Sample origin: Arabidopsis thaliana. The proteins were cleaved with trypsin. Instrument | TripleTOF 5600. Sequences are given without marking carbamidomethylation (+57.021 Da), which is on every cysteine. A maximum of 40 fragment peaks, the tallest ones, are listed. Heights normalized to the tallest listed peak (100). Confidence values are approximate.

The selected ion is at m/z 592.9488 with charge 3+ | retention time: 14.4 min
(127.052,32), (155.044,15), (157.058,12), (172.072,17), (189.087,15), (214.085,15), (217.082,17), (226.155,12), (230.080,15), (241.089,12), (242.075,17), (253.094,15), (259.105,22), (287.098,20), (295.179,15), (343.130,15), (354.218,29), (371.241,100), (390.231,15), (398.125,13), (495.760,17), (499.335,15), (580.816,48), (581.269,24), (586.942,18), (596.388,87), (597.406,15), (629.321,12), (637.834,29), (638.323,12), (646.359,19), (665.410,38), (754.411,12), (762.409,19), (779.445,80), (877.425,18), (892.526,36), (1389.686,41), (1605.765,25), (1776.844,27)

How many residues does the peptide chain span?
Residue count: 16.

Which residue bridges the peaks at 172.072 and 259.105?
The peaks are 87.033 apart, matching serine (S) with residue mass 87.032.

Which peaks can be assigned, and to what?
y3 (371.241) | y4 (499.335) | y5 (596.388) | y7 (877.425) | y8++ (495.760) | y10++ (580.816) | y11++ (637.834) | y12 (1389.686) | y14 (1605.765) | b2 (172.072) | b3 (259.105) | y3-NH3 (354.218) | y6-H3PO4 (665.410) | y7-H3PO4 (779.445) | y7-H3PO4++ (390.231) | y8-H3PO4 (892.526) | y11-NH3++ (629.321) | y12-H3PO4++ (646.359) | b2-NH3 (155.044) | b3-H2O (241.089) | b3-NH3 (242.075) | p-H2O+++ (586.942) | SE-CO internal (189.087) | SE internal (217.082) | PK internal (226.155) | DNG internal (287.098)

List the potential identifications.
GNSEDNGLINS[Phospho]PKPVR (high, 99%)

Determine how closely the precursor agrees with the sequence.
The error is +2.4 ppm, given a calculated m/z of 592.9474.

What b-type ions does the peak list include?
b2 and b3.